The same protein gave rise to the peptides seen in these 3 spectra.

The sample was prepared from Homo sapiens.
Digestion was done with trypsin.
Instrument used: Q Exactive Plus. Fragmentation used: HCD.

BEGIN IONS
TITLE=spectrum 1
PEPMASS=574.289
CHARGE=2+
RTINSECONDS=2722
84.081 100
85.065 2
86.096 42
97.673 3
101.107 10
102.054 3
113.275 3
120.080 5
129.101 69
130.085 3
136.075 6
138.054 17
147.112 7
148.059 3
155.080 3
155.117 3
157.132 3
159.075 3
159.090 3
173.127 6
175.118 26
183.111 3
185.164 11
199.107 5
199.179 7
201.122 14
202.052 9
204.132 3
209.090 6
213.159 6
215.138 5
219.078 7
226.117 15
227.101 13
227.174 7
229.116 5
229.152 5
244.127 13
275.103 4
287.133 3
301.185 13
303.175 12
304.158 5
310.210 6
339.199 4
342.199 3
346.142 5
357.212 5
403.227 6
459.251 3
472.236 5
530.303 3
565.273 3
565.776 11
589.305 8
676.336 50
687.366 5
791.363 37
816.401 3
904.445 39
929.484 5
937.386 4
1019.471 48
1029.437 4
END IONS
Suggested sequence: KDIN[+0.9840]SWVER [99%]
What each peak is: 84.08 K-17 immonium, 676.34 y5, 1019.47 y8, 86.10 L/I immonium, 904.45 y7, 791.36 y6, 175.12 y1, 226.12 b2-18, 201.12 internal-DI-28, 244.13 b2, 227.10 b2-17, 565.78 parent-17^2, 101.11 a1, 589.31 y4, 403.23 y3, 229.12 internal-DI, 472.24 b4, 357.21 b3, 304.16 y2, 339.20 b3-18, 102.05 E immonium, 287.13 y2-17, 159.09 W immonium

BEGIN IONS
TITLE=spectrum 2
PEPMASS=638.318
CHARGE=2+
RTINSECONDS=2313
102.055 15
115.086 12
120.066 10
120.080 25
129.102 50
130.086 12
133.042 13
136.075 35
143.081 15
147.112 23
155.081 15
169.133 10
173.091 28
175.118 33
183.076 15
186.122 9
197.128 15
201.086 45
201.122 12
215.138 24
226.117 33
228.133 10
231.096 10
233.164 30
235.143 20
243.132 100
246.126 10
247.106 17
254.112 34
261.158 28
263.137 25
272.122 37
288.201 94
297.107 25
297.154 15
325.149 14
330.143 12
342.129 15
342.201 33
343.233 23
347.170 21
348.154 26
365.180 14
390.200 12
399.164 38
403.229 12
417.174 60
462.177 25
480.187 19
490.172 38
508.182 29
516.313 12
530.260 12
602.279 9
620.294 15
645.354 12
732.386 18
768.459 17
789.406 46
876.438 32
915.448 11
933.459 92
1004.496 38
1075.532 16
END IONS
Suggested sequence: EAAAGSGSEIDIR [90%]
What each peak is: 288.20 y2, 933.46 y9, 789.41 y7, 201.09 b2, 1004.50 y10, 272.12 b3, 254.11 b3-18, 342.20 internal-IDI, 175.12 y1, 876.44 y8, 173.09 a2, 732.39 y6, 1075.53 y11, 183.08 b2-18, 102.06 a1, 325.15 b4-18, 645.35 y5, 516.31 y4, 403.23 y3, 915.45 y9-18

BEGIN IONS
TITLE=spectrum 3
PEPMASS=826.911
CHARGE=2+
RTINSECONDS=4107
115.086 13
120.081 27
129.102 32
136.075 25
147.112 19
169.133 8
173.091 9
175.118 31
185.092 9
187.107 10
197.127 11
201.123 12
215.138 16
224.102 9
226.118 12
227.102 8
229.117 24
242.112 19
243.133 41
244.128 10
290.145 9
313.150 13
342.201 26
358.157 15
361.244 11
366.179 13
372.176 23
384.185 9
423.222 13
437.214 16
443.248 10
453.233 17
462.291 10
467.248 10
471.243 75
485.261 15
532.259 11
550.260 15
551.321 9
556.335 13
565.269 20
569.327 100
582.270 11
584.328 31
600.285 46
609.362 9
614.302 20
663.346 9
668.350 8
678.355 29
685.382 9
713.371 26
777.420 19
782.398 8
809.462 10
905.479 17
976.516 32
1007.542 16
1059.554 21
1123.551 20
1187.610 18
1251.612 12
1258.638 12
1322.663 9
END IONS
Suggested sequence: GTTAAQM[+15.9949]AQVLQFN[+0.9840]R [99%]
What each peak is: 976.52 y8, 175.12 y1, 678.36 y5, 120.08 F immonium, 1059.55 y9-64, 1123.55 y9, 565.27 y4, 777.42 y6, 242.11 b3-18, 1187.61 y10-64, 905.48 y7, 437.21 y3, 313.15 b4-18, 1251.61 y10, 226.12 internal-TAA-18, 244.13 internal-TAA, 384.19 b5-18, 290.15 y2, 1322.66 y11

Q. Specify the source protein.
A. Serpin B10 (SERPINB10, P48595).

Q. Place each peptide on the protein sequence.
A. GTTAAQMAQVLQFNR (48-62), KDINSWVER (152-160), EAAAGSGSEIDIR (350-362).

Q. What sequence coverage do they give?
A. Out of 397 residues, 37; that is 9%.